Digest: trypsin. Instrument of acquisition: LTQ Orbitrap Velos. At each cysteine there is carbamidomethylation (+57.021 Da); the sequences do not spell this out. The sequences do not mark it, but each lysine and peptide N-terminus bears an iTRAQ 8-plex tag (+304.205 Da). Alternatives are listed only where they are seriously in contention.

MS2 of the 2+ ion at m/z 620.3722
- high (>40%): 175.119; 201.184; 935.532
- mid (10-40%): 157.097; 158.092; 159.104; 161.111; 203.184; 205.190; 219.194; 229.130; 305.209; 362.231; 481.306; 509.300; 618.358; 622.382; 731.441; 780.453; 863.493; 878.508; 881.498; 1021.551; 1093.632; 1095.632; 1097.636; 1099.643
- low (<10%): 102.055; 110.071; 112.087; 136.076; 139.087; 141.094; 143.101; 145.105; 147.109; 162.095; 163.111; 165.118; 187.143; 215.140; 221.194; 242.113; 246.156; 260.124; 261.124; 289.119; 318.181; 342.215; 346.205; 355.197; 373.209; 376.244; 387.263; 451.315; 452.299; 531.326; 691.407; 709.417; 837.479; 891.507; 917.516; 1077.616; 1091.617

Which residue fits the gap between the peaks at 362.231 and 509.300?
Taking the difference yields 147.069, in agreement with phenylalanine (F), residue mass 147.068.

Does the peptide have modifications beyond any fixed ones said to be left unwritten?
Negative.

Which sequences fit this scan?
GFLSATLAR
Assignment confidence: 99%

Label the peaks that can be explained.
175.119 → y1
362.231 → b1
509.300 → b2
618.358 → y6
158.092 → y1-NH3
481.306 → a2
229.130 → y2-NH3
731.441 → y7
622.382 → b3
878.508 → y8
780.453 → b5
881.498 → b6
863.493 → b6-H2O
709.417 → b4
531.326 → y5
691.407 → b4-H2O
260.124 → internal SAT
112.087 → R-NH3 immonium
246.156 → y2
342.215 → y3-NH3
242.113 → internal SAT-H2O
373.209 → internal LSAT

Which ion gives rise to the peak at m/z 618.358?
The peak at m/z 618.358 is assigned to y6, which represents the last 6 residues (SATLAR), charge 1+.

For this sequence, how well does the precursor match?
Since the calculated m/z is 620.3718, the error works out to +0.7 ppm.